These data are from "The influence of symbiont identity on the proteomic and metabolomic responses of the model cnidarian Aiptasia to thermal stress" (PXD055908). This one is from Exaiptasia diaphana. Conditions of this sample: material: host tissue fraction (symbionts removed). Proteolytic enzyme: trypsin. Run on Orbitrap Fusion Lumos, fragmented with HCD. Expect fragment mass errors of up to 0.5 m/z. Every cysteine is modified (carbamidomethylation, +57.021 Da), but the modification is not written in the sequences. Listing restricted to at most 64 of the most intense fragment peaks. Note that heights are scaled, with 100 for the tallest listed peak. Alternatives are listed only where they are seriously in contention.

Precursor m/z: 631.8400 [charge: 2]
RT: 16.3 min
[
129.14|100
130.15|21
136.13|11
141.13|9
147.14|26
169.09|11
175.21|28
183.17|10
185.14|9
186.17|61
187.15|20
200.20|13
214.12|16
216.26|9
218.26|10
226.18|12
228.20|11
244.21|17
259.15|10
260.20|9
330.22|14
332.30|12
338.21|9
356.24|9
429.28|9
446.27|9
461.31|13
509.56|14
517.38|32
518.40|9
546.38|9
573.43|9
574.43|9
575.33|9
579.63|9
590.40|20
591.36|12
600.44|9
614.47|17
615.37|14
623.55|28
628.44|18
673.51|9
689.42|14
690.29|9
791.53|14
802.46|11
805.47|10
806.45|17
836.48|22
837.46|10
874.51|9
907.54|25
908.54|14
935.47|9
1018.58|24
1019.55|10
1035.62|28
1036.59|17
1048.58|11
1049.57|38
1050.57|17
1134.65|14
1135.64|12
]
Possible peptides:
  KVQAFVEENAK (prob. 0.99)
Modified residues: none
Calculated monoisotopic mass: 1261.6667 Da
Order not shown by the fragments: none
Annotation: 147.14 [y1]; 218.26 [y2]; 332.30 [y3]; 461.31 [y4]; 590.40 [y5]; 689.42 [y6]; 836.48 [y7]; 907.54 [y8]; 1035.62 [y9]; 1134.65 [y10]; 228.20 [b2]; 356.24 [b3]; 574.43 [b5]; 673.51 [b6]; 802.46 [b7]; 129.14 [y1-H2O]; 1018.58 [y9-NH3]; 338.21 [b3-H2O]; 546.38 [a5]; 200.20 [a2 or y2-H2O]; 837.46 [y7 M+1]; 908.54 [y8 M+1]; 1019.55 [y9-NH3 M+1]; 1036.59 [y9 M+1]; 1135.64 [y10 M+1]